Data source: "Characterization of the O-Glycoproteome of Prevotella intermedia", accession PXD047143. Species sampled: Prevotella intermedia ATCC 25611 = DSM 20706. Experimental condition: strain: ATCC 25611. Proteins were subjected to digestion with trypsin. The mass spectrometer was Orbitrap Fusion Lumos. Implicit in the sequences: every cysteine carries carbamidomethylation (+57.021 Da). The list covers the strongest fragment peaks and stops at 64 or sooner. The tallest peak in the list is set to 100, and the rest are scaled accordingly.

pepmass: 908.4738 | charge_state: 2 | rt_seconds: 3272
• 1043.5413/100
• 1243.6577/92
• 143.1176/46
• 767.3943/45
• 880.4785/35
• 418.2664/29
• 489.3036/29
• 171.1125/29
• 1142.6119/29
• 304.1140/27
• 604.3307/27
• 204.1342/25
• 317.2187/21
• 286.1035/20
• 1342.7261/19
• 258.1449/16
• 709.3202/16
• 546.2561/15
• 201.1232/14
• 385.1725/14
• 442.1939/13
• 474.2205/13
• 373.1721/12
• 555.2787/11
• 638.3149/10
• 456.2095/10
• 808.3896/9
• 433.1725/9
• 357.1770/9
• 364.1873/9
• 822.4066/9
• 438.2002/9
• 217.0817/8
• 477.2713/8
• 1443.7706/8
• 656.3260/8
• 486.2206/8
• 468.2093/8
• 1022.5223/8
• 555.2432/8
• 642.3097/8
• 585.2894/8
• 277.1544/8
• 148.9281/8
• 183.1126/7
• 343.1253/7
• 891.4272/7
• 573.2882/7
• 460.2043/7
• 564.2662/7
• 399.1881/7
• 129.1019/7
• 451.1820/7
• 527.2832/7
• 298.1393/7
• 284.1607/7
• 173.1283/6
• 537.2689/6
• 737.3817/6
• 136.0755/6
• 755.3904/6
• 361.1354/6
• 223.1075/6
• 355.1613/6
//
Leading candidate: GISN(+0.98)TVTVYLYDATIGK, probability 99%
Modified residues: deamidation on N4; Molecular formula: C82H130N18O28; Matched intensity: 76%; Bond coverage: 14 of 16; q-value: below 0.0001; Precursor neutral mass: 1814.933 Da
Assigned peaks:
204.13 → y2 +GK
317.22 → y3 +I
418.27 → y4 +T
489.30 → y5 +A
604.33 → y6 +D
767.39 → y7 +Y
880.48 → y8 +L
1043.54 → y9 +Y
1142.61 → y10 +V
1243.66 → y11 +T
1342.73 → y12 +V
1443.77 → y13 +T
171.11 → b2 +GI
258.14 → b3 +S
373.17 → b4 +N(+0.98)
474.22 → b5 +T
573.29 → b6 +V
129.10 → y1-H2O
355.16 → b4-H2O
456.21 → b5-H2O
555.28 → b6-H2O
656.33 → b7-H2O
755.39 → b8-H2O
143.12 → a2
173.13 → int. IS-CO
183.11 → int. IS-H2O
201.12 → int. IS
217.08 → int. N(+0.98)T
277.15 → int. YL
286.10 → int. SN(+0.98)T-H2O
304.11 → int. SN(+0.98)T
364.19 → int. TVY
451.18 → int. YDAT
477.27 → int. TVYL
555.24 → int. YLYD
136.08 → imm(Y)